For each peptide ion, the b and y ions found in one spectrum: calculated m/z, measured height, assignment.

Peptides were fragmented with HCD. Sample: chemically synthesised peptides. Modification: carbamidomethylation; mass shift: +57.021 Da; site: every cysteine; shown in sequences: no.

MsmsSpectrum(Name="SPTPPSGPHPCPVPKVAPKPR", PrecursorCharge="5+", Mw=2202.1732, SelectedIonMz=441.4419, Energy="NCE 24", peaks=[
    (175.12,12,"y1"),
    (185.09,39,"b2"),
    (272.17,12,"y2"),
    (286.14,13,"b3"),
    (446.79,56,"y8^2"),
    (449.26,31,"y12^3"),
    (497.32,8,"y4"),
    (546.31,8,"y15^3"),
    (558.25,15,"b11^2"),
    (575.32,24,"y16^3"),
    (607.67,100,"y17^3")
])

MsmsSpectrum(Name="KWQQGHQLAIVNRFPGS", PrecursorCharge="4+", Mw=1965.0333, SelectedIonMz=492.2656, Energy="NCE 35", peaks=[
    (106.05,31,"y1"),
    (260.12,20,"y3"),
    (315.18,3,"b2"),
    (383.19,11,"b6^2"),
    (388.71,4,"y7^2"),
    (407.19,5,"y4"),
    (443.24,3,"b3"),
    (447.22,91,"b7^2"),
    (480.77,3,"y9^2"),
    (503.76,66,"b8^2"),
    (520.62,28,"b13^3"),
    (539.28,100,"b9^2"),
    (563.29,12,"y5"),
    (569.65,6,"b14^3"),
    (571.30,2,"b4"),
    (595.83,17,"b10^2"),
    (602.00,2,"b15^3"),
    (621.00,3,"b16^3"),
    (628.32,2,"b5"),
    (645.36,9,"b11^2"),
    (677.34,76,"y6"),
    (702.38,3,"b12^2"),
    (765.38,20,"b6"),
    (776.40,24,"y7"),
    (780.43,3,"b13^2"),
    (893.44,3,"b7"),
    (1077.56,3,"b9")
])

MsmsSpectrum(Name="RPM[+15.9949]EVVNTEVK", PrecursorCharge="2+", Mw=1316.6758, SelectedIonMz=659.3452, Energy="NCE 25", peaks=[
    (147.11,47,"y1"),
    (246.18,90,"y2"),
    (254.16,2,"b2"),
    (421.71,4,"b7^2"),
    (472.24,22,"b8^2"),
    (476.27,4,"y4"),
    (536.76,26,"b9^2"),
    (586.29,4,"b10^2"),
    (590.31,3,"y5"),
    (629.31,4,"b5"),
    (728.38,12,"b6"),
    (842.42,11,"b7"),
    (943.47,11,"b8"),
    (1072.51,100,"b9"),
    (1161.58,3,"y10"),
    (1171.58,45,"b10")
])

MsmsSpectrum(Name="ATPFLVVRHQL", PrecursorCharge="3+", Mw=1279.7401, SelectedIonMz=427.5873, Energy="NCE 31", peaks=[
    (132.10,9,"y1"),
    (173.09,38,"b2"),
    (432.77,18,"y7^2"),
    (506.31,19,"y8^2"),
    (553.32,25,"y4"),
    (554.83,26,"y9^2"),
    (652.39,49,"y5"),
    (751.46,100,"y6"),
    (864.54,92,"y7"),
    (1011.61,39,"y8")
])

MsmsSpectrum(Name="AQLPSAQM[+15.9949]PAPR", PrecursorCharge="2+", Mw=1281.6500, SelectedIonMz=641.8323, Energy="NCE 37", peaks=[
    (175.12,2,"y1"),
    (200.10,100,"b2"),
    (272.17,7,"y2"),
    (313.19,8,"b3"),
    (343.21,1,"y3"),
    (358.18,1,"y6^2"),
    (440.26,28,"y4"),
    (485.74,27,"y9^2"),
    (497.27,1,"b5"),
    (542.28,2,"y10^2"),
    (587.30,8,"y5"),
    (715.36,6,"y6"),
    (786.39,8,"y7"),
    (873.42,17,"y8"),
    (970.48,36,"y9"),
    (1083.56,5,"y10")
])

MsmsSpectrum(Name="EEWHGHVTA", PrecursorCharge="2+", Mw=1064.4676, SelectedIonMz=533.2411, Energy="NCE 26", peaks=[
    (191.10,100,"y2"),
    (259.09,20,"b2"),
    (290.17,11,"y3"),
    (388.66,30,"b6^2"),
    (404.20,36,"y7^2"),
    (427.23,5,"y4"),
    (438.19,48,"b7^2"),
    (445.17,5,"b3"),
    (468.72,9,"y8^2"),
    (484.25,29,"y5"),
    (582.23,9,"b4"),
    (639.25,6,"b5"),
    (776.31,60,"b6"),
    (807.39,19,"y7"),
    (875.38,44,"b7")
])

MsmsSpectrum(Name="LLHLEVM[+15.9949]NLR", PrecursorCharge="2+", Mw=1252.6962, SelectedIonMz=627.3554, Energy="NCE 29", peaks=[
    (175.12,7,"y1"),
    (227.18,3,"b2"),
    (288.20,1,"y2"),
    (364.23,40,"b3"),
    (402.25,1,"y3"),
    (477.32,7,"b4"),
    (514.27,100,"y8^2"),
    (549.28,3,"y4"),
    (570.81,13,"y9^2"),
    (606.36,5,"b5"),
    (648.35,10,"y5"),
    (705.43,1,"b6"),
    (777.39,30,"y6"),
    (890.48,33,"y7"),
    (966.51,1,"b8"),
    (1027.54,10,"y8")
])